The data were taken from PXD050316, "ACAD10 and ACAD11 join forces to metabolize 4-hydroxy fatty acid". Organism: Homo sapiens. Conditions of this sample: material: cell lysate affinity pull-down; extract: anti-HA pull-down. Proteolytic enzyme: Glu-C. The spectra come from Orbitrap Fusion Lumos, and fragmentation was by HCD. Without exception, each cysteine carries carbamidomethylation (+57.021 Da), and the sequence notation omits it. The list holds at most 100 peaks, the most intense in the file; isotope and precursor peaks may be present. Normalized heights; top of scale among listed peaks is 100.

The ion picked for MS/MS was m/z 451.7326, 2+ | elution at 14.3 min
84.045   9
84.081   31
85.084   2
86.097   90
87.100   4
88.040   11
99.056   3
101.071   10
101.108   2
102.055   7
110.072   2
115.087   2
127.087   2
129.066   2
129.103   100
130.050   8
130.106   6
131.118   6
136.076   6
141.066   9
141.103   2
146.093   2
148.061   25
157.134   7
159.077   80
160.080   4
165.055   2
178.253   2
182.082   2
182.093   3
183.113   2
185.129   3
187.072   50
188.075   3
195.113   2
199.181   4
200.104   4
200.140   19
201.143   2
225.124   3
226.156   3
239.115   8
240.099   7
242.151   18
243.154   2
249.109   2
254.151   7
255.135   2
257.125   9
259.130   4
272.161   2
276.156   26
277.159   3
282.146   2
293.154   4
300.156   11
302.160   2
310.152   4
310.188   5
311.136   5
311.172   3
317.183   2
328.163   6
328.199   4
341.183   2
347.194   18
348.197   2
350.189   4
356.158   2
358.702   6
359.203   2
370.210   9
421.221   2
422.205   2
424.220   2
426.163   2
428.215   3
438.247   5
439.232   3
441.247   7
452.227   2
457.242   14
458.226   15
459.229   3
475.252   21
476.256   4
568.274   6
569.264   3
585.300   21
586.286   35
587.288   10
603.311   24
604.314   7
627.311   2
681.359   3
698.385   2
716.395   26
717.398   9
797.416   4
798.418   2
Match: DALQQAKE, probability 99%
Modifications: none
Calculated mass: 901.4505 Da
Precursor error: +0.2 ppm
Cleavages seen: 6 of 7
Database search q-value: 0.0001
Taxon: Homo sapiens
Precursor neutral mass: 901.451 Da
Peak assignments: E-H2O immonium at 84.045, K-NH3 immonium at 84.081, K-NH3 immonium 13C at 85.084, L/I immonium at 86.097, L/I immonium 13C at 87.100, a1 at 88.040, Q immonium at 101.071, K immonium at 101.108, E immonium at 102.055, y1-H2O at 130.050, y1 at 148.061, int(AL-CO) at 157.134, a2 at 159.077, a2 13C at 160.080, int(AL) at 185.129, b2 at 187.072, b2 13C at 188.075, int(QA) at 200.104, int(AK) at 200.140, int(AK) 13C at 201.143, int(LQ) at 242.151, int(LQ) 13C at 243.154, int(QQ) at 257.125, y2-NH3 at 259.130, a3 at 272.161, y2 at 276.156, y2 13C at 277.159, b3-H2O at 282.146, y5-H2O++ at 293.154, b3 at 300.156, y5++ at 302.160, int(QQA) at 328.163, int(QAK) at 328.199, y3 at 347.194, y3 13C at 348.197, y6-NH3++ at 350.189, y6++ at 358.702, y6++ 13C at 359.203, int(LQQ) at 370.210, b4 at 428.215, int(ALQQ) at 441.247, y4-H2O at 457.242, y4-NH3 at 458.226, y4-NH3 13C at 459.229, y4 at 475.252, y4 13C at 476.256, y5-H2O at 585.300, y5-NH3 at 586.286, y5-NH3 13C at 587.288, y5 at 603.311, y5 13C at 604.314, b6 at 627.311, y6-H2O at 698.385, y6 at 716.395, y6 13C at 717.398